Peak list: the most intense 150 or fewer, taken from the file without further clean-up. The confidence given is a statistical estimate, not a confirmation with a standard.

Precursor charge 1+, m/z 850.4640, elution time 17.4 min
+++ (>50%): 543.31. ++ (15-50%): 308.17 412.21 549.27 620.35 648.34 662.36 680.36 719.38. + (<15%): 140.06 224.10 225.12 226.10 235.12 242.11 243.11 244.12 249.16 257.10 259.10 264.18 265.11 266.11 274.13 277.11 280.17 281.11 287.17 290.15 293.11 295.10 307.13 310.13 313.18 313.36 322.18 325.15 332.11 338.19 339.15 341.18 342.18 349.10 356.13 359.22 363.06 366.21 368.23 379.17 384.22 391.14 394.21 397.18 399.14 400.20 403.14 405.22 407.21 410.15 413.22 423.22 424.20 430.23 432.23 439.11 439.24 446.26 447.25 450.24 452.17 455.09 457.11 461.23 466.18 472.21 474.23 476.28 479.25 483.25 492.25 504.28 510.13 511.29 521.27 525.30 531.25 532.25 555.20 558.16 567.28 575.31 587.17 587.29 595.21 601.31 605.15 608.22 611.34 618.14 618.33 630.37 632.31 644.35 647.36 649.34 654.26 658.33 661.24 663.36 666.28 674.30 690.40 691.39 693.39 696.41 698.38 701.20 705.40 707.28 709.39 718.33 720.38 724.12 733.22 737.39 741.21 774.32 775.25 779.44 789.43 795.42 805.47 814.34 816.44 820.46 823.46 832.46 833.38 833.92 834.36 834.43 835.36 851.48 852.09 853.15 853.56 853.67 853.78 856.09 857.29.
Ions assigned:
y4+ 359.22
y5+ +S 446.26
y6+ +P 543.31
y7+ +H 680.36
y8+ +V 779.44
b3+ +AVH 308.17
b4+ +P 405.22
b5+ +S 492.25
b6+ +G 549.27
b7+ +V 648.34
b8+ +A 719.38
y6-H2O+ 525.30
y7-H2O+ 662.36
b6-H2O+ 531.25
a3+ 280.17
a6+ 521.27
a7+ 620.35
a8+ 691.39
prec-H2O+ 832.46
PSG-H2O internal 224.10
HP internal 235.12
PSG internal 242.11
PSGV internal 341.18
HPSG internal 379.17
PSGVA internal 412.21
PSG internal M+1 243.11
PSGV internal M+1 342.18
PSGVA internal M+1 413.22
b6-H2O+ M+1 532.25
b7+ M+1 649.34
y7-H2O+ M+1 663.36
b8+ M+1 720.38
Plausible peptides:
#1 AVHPSGVAL	secure, 99%
Modifications: none; Calculated monoisotopic mass: 849.4709 Da; Protein: Ubiquitin-like protein ISG15 (ISG15, P05161); Protein's organism: Homo sapiens; Precursor neutral mass: 849.457 Da

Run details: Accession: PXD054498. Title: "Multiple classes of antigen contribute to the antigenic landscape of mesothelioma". Sample organism: Homo sapiens. The study maps the HLA class I immunopeptidome of mesothelioma to find candidate vaccine antigens such as cancer-testis antigens, endogenous retrovirus peptides and modified peptides. This deposit holds four pleural effusion cell samples, one per patient with epithelioid mesothelioma, each analysed once; there is no control group. Recorded for this sample: material: pleural effusion cells; clinical group: epithelioid malignant pleural mesothelioma; extract: HLA class I peptides (W6/32 immunoprecipitation). No protease step here; the peptides were measured undigested. These spectra were measured on Bruker Daltonics timsTOF series.